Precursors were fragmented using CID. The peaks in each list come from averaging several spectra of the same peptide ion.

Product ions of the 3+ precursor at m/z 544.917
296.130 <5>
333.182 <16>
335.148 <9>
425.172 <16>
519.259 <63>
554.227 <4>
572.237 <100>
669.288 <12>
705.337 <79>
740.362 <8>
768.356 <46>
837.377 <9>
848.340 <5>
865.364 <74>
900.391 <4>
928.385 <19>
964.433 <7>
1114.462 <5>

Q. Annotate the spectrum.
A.
296.13	b(3)
333.18	y(3)
335.15	b(6)^2+
425.17	b(4)
519.26	y(4)
554.23	b(5)-H2O
572.24	b(5)
669.29	b(6)
705.34	y(5)
740.36	a(7)
768.36	b(7)
848.34	y(6)-NH3
865.36	y(6)
900.39	a(8)
928.39	b(8)
964.43	y(7)
1114.46	b(9)

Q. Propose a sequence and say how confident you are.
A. {"SHAEFPVC(cam)WWTGR": 0.99}

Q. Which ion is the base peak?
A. The peak at m/z 572.237 is b(5): the first 5 residues (SHAEF), charge 1+.

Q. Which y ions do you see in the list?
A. y3, y4, y5, y6 and y7.

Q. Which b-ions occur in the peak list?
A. b3, b4, b5, b6, b7, b8 and b9.

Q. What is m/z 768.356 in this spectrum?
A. The ion at m/z 768.356 is b(7), corresponding to the first 7 residues (SHAEFPV), charge 1+.